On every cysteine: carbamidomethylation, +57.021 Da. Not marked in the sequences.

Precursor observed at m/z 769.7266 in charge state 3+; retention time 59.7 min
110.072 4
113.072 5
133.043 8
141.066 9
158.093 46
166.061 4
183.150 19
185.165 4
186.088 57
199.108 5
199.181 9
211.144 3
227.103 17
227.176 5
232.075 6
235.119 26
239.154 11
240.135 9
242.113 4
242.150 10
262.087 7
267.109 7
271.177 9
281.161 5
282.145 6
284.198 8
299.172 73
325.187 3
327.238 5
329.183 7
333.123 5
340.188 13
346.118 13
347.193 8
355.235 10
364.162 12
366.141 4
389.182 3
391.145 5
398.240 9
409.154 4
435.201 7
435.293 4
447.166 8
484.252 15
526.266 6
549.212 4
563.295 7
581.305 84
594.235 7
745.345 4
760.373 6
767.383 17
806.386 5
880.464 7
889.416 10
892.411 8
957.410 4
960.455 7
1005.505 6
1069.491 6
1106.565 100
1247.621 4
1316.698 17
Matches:
1. NAIVFTCANPIPEIWPHEAK, probability 0.99
Modified residues: only the fixed ones | Precursor mass error: +2.7 ppm | Matched intensity: 81% | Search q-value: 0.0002 | From protein: Malate dehydrogenase (TPE_1890, S6A8T0) | Protein positions: 330-349 | Measured neutral mass: 2306.158 Da
Fragment ions: 347.193 y3; 484.252 y4; 581.305 y5; 767.383 y6; 880.464 y7; 1106.565 y9; 1316.698 y11; 186.088 b2; 299.172 b3; 398.240 b4; 806.386 b7; 329.183 y3-H2O; 563.295 y5-H2O; 281.161 b3-H2O; 282.145 b3-NH3; 158.093 a2; 271.177 a3; 183.150 internal PI-CO; 199.108 internal PE-CO; 211.144 internal PI; 227.103 internal PE; 232.075 internal CA; 235.119 internal PH; 262.087 internal TC; 267.109 internal HE; 284.198 internal AIV; 325.187 internal NPI; 333.123 internal TCA; 340.188 internal IPE; 346.118 internal CAN; 364.162 internal PHE; 391.145 internal FTC-H2O; 409.154 internal FTC; 435.201 internal PHEA; 447.166 internal TCAN; 526.266 internal PEIW; 110.072 immonium H; 133.043 immonium C(cam)

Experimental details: Experimental condition: organism: Treponema pedis; material: cell pellet. Cleavage enzyme: trypsin. MS instrument: Q Exactive.